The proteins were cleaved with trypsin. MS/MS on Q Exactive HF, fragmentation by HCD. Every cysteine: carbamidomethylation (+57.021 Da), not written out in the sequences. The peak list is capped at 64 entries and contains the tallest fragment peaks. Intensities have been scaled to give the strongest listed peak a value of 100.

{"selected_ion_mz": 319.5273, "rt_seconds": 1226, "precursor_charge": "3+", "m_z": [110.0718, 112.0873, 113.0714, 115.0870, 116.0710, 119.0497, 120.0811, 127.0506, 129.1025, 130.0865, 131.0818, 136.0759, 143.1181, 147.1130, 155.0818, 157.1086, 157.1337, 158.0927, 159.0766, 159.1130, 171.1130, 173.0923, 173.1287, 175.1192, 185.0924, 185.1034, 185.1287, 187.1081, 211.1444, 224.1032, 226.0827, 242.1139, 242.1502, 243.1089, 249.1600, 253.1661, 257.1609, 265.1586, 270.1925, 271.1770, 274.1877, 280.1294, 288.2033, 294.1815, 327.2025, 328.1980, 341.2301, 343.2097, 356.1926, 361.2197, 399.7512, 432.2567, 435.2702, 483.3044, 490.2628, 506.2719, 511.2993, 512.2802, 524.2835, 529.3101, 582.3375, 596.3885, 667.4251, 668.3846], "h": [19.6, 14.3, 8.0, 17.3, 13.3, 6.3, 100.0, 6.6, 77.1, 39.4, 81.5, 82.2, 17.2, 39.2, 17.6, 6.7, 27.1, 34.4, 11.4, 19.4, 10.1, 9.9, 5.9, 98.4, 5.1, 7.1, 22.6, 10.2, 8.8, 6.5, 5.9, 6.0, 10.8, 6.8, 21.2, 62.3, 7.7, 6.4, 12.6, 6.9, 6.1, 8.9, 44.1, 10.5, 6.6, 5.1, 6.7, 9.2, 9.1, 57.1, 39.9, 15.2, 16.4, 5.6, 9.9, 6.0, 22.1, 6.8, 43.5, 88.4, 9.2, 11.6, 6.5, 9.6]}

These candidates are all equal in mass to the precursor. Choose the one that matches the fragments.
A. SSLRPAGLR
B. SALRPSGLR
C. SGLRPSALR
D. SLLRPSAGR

B fits best. A count of matched b and y ions gives 4 for A, 9 for B, 4 for C and 2 for D.

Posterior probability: 0.99
Peaks accounted for:
* 112.0873 = imm. R-NH3
* 131.0818 = a2
* 157.1086 = y1-H2O
* 158.0927 = y1-NH3
* 159.0766 = b2
* 175.1192 = y1
* 224.1032 = PSG-H2O internal
* 242.1139 = PSG internal
* 265.1586 = y5(2+)
* 270.1925 = y2-H2O
* 271.1770 = y2-NH3
* 288.2033 = y2
* 328.1980 = y3-NH3
* 341.2301 = ALR internal
* 343.2097 = y6(2+)
* 399.7512 = y7(2+)
* 432.2567 = y4
* 435.2702 = y8(2+)
* 511.2993 = y5-H2O
* 512.2802 = y5-NH3
* 529.3101 = y5
* 668.3846 = y6-NH3